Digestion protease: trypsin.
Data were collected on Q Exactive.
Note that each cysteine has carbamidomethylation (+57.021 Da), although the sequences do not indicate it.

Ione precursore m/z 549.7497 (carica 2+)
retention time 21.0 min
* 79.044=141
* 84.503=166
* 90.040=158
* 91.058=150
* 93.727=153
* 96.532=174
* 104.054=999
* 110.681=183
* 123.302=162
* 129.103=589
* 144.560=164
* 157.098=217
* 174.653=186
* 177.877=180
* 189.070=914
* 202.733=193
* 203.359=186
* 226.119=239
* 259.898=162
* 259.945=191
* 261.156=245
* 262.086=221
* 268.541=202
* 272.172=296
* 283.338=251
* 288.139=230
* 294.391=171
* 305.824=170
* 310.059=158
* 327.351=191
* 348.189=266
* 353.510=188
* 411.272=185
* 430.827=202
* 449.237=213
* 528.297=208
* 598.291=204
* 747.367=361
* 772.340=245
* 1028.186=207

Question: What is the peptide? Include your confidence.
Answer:
  MGVNM(ox)TTSNK: 99%

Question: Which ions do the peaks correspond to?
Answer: immonium M (104.054); y1-H2O (129.103); b2 (189.070); y2 (261.156); b3 (288.139); y3 (348.189); y4 (449.237); y7-CH4SO (747.367)

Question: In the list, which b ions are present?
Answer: b2 and b3.

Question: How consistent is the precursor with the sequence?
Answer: m/z calculated: 549.7495. Resulting error: +0.3 ppm.

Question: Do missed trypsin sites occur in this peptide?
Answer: Zero.